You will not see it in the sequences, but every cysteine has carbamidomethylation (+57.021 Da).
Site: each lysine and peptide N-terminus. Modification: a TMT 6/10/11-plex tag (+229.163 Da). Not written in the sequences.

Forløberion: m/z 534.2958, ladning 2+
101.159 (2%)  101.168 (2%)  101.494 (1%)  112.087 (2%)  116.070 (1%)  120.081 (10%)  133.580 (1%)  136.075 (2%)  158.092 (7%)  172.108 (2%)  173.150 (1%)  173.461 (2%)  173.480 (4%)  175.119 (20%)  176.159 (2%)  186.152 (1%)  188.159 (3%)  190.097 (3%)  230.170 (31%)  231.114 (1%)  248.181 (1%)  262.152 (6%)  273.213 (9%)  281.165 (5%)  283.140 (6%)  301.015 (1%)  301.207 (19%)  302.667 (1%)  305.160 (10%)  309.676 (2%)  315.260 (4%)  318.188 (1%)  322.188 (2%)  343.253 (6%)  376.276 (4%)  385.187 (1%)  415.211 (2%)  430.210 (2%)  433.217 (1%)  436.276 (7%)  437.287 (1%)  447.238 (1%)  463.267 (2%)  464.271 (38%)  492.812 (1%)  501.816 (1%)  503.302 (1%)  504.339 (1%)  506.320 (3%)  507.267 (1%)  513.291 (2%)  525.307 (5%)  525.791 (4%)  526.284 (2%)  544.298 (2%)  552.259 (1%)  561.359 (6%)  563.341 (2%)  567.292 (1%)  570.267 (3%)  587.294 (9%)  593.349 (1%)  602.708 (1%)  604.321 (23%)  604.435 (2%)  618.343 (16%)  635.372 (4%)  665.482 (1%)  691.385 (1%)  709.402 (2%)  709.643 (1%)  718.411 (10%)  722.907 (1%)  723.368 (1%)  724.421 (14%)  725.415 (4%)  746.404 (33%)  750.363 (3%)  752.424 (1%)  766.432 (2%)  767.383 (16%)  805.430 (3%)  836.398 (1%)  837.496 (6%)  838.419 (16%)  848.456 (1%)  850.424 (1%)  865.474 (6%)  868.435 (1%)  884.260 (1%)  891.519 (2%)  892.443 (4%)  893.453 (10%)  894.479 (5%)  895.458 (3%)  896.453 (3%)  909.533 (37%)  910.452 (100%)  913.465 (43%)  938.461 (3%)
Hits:
1) AYPGQFR (prob. 95%)
Modifications: only the fixed ones
Formula: C47[13C]4H75N12[15N]O12
Precursor mass error: +0.7 ppm
Share of listed intensity explained: 42%
Cleavages seen: 6 of 6
Observed mass: 1066.577 Da
Residues the ladder does not order: none
Ions assigned: 112.087 Imm-R-NH3 | 120.081 Imm-F | 136.075 Imm-Y | 158.092 y1-NH3 | 175.119 y1 | 230.170 whole tag | 273.213 a1 | 283.140 internal PGQ | 301.207 b1 | 302.667 y5^2+ | 305.160 y2-NH3 | 322.188 y2 | 430.210 internal PGQF | 433.217 y3-NH3 | 436.276 a2 | 464.271 b2 | 507.267 y4 | 587.294 y5-NH3 | 604.321 y5 | 618.343 b4 | 718.411 a5 | 746.404 b5 | 750.363 y6-NH3 | 767.383 y6

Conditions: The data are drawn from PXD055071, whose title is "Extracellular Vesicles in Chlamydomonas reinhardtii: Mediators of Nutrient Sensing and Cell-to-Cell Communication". The sample is from Chlamydomonas reinhardtii. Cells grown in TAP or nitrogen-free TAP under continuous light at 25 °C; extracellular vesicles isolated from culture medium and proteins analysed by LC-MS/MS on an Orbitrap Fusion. The sample: material: extracellular vesicles from culture medium. Proteins were proteolysed with trypsin. Fragmentation was carried out by HCD, with Orbitrap Fusion as the instrument.